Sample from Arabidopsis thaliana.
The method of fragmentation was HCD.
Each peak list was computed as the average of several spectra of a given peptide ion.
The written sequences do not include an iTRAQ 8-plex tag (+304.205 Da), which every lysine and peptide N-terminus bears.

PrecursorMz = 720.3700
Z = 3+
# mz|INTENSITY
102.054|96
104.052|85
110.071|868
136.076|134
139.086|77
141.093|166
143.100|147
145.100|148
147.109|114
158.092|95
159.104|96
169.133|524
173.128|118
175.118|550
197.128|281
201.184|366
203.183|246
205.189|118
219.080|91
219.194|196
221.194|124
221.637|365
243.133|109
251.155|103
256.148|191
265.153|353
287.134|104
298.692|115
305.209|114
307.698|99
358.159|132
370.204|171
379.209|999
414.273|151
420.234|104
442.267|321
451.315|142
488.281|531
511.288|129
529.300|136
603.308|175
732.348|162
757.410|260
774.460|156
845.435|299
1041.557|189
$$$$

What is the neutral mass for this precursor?
Neutral mass = 3 × (m/z − 1.00728) = 2158.088 Da.

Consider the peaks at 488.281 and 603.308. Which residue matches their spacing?
Observed difference: 115.027. Matching residue: aspartate (D). Residue mass: 115.027.

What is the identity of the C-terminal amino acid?
Arginine, symbol R.

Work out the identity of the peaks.
ion	m/z
y1 +R	175.118
y4 +ALE	488.281
y5 +D	603.308
y6 +E	732.348
y7 +L	845.435
y9 +PV	1041.557
b1 +H	442.267
b1++	221.637
b2 +S	529.300
b2++	265.153
b4 +ID	757.410
b4++	379.209
y1-NH3	158.092
y2-NH3	287.134
y6-NH3++	358.159
b2-H2O	511.288
b2-H2O++	256.148
b4-H2O++	370.204
a1	414.273
internal PV-CO	169.133
internal PV	197.128
internal LE	243.133
E immonium	102.054
M immonium	104.052
H immonium	110.071
cleaved tag	305.209

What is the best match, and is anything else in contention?
1. HSIDMETPVLEDALER	0.99